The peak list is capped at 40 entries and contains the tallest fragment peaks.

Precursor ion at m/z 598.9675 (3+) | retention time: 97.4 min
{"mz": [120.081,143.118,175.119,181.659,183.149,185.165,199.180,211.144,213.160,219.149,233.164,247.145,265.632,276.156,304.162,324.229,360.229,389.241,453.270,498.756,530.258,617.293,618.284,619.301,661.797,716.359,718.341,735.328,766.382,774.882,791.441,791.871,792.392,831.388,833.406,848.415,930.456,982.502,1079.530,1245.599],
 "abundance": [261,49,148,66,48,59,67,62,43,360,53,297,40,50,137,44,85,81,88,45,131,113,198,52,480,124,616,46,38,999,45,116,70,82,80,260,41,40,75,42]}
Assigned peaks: y1 (175.12), y2 (304.16), y4 (530.26), y4++ (265.63), y5 (617.29), y6 (716.36), y7 (831.39), y8 (930.46), y11++ (618.28), y12++ (661.80), y13++ (718.34), y14++ (774.88), y15++ (848.42), b2 (247.15), b3 (360.23), a2 (219.15), imm(F) (120.08)
Top candidate: VFLLSPADVDVSPEER + a sodium ion in place of a proton (+21.982 Da) (site open)
Conf.: 90%
Taxon: Mycobacterium tuberculosis
Measured neutral mass: 1793.881 Da

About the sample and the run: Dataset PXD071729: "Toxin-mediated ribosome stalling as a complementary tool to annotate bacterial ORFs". In terms of species, the sample is from Mycobacterium tuberculosis H37Rv. Enzyme used for proteolysis: trypsin. Recorded on Orbitrap Eclipse.